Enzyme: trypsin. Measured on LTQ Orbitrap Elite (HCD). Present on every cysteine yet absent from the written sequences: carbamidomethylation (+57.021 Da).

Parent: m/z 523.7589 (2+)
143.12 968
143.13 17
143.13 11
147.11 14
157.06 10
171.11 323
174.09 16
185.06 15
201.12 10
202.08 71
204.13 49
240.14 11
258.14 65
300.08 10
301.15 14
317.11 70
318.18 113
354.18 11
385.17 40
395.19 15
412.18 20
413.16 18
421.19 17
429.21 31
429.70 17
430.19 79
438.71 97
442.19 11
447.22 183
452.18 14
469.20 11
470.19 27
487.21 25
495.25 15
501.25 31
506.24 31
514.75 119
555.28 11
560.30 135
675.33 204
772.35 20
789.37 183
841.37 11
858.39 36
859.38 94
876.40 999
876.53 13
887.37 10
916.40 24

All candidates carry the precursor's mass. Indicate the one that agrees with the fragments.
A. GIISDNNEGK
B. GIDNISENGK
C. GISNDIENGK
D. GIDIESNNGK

C, that is, GISNDIENGK.

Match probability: 99%
Peak labels: a2 143.12; y1 147.11; b2 171.11; int SN-CO 174.09; int IS 201.12; int SN 202.08; y2 204.13; b3-H2O 240.14; b3 258.14; y3-NH3 301.15; int SND 317.11; y3 318.18; b4-H2O 354.18; y7++ 395.19; y4-H2O 429.21; y8-H2O++ 429.70; y4-NH3 430.19; y8++ 438.71; y4 447.22; b5-H2O 469.20; b5-NH3 470.19; b5 487.21; y9++ 495.25; p-H2O++ 514.75; y5 560.30; y6 675.33; y7-NH3 772.35; y7 789.37; y8-H2O 858.39; y8-NH3 859.38; y8 876.40